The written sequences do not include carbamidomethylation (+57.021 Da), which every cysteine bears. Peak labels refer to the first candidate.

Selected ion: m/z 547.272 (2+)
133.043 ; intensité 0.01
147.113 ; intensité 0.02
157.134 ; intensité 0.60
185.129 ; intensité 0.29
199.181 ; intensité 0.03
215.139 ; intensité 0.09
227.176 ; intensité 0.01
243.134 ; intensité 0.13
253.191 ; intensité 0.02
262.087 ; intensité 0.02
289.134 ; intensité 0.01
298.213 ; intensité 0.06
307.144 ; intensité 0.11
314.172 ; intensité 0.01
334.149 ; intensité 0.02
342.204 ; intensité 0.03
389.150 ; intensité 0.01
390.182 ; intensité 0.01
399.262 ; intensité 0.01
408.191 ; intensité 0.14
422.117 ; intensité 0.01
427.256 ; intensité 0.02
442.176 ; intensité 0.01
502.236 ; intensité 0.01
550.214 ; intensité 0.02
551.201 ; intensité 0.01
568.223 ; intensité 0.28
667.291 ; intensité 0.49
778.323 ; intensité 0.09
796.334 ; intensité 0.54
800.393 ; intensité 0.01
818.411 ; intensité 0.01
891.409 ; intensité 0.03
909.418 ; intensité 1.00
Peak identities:
mz,ion
147.113,y1
307.144,y2
408.191,y3
568.223,y4
667.291,y5
334.149,y5^2+
796.334,y6
909.418,y7
185.129,b2
298.213,b3
427.256,b4
289.134,y2-H2O
390.182,y3-H2O
550.214,y4-H2O
551.201,y4-NH3
778.323,y6-H2O
891.409,y7-H2O
157.134,a2
399.262,a4
199.181,int. IL-CO
215.139,int. LE-CO
227.176,int. IL
243.134,int. LE
262.087,int. CT
342.204,int. LEV
389.150,int. EVC
422.117,int. CTC
502.236,int. LEVC
133.043,imm(C(cam))
Matches: {"AILEVCTCK": "confident"}
Modifications: only the fixed ones | Formula: C45H80N12O15S2 | Calculated monoisotopic mass: 1092.5308 Da | Backbone bonds with an ion: 7 of 8 | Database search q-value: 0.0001 | Order not shown by the fragments: A1-I2

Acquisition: The study's record names Spodoptera frugiperda and Trichoplusia ni. Sample details: strain: High Five; material: cells; extract: tryptic peptides, high pH reversed-phase prefractionated; method: MaxQuant Andromeda peak list, HCD FTMS. Proteolytic enzyme: trypsin. The software merged each recognised isotope cluster into one peak at charge 1.